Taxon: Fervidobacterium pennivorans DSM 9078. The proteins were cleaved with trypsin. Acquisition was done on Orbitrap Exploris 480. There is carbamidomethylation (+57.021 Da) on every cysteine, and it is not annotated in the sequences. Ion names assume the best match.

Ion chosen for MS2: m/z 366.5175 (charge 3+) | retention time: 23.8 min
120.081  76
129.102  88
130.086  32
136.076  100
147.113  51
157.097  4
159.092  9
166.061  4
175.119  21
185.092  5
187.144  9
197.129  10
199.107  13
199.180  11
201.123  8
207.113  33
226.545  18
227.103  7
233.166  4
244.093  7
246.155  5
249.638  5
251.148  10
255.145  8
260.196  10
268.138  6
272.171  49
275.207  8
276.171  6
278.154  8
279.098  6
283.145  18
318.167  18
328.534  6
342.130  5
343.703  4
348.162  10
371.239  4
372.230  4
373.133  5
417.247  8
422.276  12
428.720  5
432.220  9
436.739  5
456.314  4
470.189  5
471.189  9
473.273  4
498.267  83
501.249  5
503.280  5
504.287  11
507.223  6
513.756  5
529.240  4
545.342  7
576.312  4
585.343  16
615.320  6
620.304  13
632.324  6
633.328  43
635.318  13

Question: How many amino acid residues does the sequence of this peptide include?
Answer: Number of residues: 9.

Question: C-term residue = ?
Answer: R, that is, arginine.

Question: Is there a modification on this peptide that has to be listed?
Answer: None.

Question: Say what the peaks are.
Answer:
ion	m/z
Y immonium	136.076
y1	175.119
a2	207.113
y4²⁺	249.638
y2-NH3	255.145
y2	272.171
y5²⁺	318.167
y7²⁺	432.220
y4	498.267
y8²⁺	513.756
internal YDLH	529.240
y5	635.318

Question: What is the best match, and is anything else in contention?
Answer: AYDLHPEPR (confidence 99%)

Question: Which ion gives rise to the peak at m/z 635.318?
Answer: At m/z 635.318 the ion is y5, which denotes the last 5 residues (HPEPR), charge 1+.

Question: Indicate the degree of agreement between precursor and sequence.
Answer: Theoretical m/z = 366.5173, thus error = +0.5 ppm.

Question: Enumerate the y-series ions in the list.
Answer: y1, y2, y4, y5, y7 and y8.

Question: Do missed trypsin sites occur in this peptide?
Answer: No, none.